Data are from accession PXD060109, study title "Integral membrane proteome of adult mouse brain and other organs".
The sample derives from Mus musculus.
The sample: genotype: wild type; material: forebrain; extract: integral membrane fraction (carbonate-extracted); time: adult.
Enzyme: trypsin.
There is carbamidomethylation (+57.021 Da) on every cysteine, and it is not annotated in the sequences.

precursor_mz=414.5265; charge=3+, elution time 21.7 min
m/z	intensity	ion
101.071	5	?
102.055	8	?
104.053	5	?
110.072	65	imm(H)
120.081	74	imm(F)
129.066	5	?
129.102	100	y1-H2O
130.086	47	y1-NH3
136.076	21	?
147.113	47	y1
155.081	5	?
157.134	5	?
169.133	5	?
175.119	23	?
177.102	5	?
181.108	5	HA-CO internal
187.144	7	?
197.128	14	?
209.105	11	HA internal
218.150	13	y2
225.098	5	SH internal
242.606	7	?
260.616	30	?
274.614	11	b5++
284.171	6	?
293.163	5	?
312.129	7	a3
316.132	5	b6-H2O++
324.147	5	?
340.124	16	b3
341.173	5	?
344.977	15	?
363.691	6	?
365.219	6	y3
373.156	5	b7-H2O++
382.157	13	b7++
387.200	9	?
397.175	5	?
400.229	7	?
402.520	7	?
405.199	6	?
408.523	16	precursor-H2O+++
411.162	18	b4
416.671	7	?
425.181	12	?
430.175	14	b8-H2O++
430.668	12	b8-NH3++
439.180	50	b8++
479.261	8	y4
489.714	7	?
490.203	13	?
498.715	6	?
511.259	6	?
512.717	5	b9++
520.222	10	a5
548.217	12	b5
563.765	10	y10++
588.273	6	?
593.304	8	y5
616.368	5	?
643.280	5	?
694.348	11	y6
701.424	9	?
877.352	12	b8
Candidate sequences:
- (fo)-SSHAHTNNFAK (more likely than not)
- S(fo)SHAHTNNFAK (less likely)
- SS(fo)HAHTNNFAK (less likely)
Taxon: Mus musculus; Precursor neutral mass: 1240.558 Da